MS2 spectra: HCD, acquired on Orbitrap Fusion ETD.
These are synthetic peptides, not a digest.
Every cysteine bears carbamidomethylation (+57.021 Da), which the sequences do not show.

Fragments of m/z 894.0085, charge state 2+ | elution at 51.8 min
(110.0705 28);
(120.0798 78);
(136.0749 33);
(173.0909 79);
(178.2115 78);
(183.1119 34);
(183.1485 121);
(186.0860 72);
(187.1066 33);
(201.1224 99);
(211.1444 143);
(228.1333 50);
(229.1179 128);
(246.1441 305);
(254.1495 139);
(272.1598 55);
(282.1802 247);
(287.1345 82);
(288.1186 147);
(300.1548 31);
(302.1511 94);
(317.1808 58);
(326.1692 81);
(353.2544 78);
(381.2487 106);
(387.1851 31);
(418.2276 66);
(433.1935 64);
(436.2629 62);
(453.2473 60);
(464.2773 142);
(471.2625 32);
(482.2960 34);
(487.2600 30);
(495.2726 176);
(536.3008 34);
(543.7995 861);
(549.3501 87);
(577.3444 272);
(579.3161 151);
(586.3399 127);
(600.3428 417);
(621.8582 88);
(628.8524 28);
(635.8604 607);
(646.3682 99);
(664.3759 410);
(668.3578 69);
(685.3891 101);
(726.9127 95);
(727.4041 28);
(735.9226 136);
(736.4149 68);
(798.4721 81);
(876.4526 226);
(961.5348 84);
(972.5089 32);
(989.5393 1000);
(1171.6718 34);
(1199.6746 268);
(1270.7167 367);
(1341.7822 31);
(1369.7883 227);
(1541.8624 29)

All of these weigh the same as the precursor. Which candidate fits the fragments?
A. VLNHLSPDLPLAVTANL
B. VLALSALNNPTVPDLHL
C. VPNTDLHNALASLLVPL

Best fit: A

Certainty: high, 99%
Labelled peaks: {"246.1441": "y2", "317.1808": "y3", "418.2276": "y4", "798.4721": "y8", "577.3444": "b5", "664.3759": "b6", "876.4526": "b8", "989.5393": "b9", "495.2726": "b9^2", "543.7995": "b10^2", "1199.6746": "b11", "600.3428": "b11^2", "1270.7167": "b12", "635.8604": "b12^2", "1369.7883": "b13", "685.3891": "b13^2", "735.9226": "b14^2", "1541.8624": "b15", "228.1333": "y2-H2O", "229.1179": "y2-NH3", "300.1548": "y3-NH3", "646.3682": "b6-H2O", "972.5089": "b9-NH3", "726.9127": "b14-H2O^2", "727.4041": "b14-NH3^2", "549.3501": "a5", "961.5348": "a9", "1171.6718": "a11", "1341.7822": "a13", "173.0909": "internal TA", "183.1119": "internal LS-H2O", "183.1485": "internal LP-CO", "186.0860": "internal AN", "201.1224": "internal LS", "211.1444": "internal LP", "254.1495": "internal AVT-H2O", "272.1598": "internal AVT", "282.1802": "internal PLA", "287.1345": "internal TAN", "326.1692": "internal PDL", "381.2487": "internal PLAV", "482.2960": "internal PLAVT", "536.3008": "internal PDLPL", "110.0705": "immonium H", "736.4149": "b14^2+i"}